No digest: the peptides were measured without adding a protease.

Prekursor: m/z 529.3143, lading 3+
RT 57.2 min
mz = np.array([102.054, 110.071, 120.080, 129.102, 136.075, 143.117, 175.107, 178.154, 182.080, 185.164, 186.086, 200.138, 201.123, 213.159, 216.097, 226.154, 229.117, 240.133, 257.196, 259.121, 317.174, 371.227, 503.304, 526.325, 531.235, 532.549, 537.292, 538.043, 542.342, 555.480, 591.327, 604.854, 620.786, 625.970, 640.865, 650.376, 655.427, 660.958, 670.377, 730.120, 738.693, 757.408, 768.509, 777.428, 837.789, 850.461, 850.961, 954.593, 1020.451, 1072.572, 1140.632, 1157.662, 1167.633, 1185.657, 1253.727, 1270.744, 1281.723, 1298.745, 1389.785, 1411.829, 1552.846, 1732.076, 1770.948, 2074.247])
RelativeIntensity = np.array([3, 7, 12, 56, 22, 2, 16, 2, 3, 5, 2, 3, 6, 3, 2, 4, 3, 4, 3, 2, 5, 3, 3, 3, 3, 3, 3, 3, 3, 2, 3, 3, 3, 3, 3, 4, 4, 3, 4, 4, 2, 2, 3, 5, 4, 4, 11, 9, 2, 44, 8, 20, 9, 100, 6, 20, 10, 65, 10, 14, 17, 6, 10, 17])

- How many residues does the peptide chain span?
  Its length is 14 residues.

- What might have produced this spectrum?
  KKVWINTSDIILVG [99%]

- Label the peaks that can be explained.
  y2 +VG at 175.107 | b2 +KK at 257.196 | b2^2+ at 129.102 | b4 +VW at 542.342 | b5 +I at 655.427 | b9 at 1072.572 | b10 +I at 1185.657 | b11 +I at 1298.745 | b12 +L at 1411.829 | b11-NH3 at 1281.723 | b11-H2O^2+ at 640.865 | a10 at 1157.662 | a11 at 1270.744 | int LV-CO at 185.164 | int DI-CO at 201.123 | int LV at 213.159 | int NT at 216.097 | int DI at 229.117

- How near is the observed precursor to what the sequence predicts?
  theoretical_mz=529.3153; error=-1.8 ppm.

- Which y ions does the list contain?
  y2.

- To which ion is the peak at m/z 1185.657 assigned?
  m/z 1185.657 represents b10, namely the first 10 residues (KKVWINTSDI), charge 1+.

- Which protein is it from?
  Eukaryotic translation initiation factor 4C (EIF1AX, Q32LC3), residues 67 to 80; the same sequence is also encoded elsewhere (other genes: 1).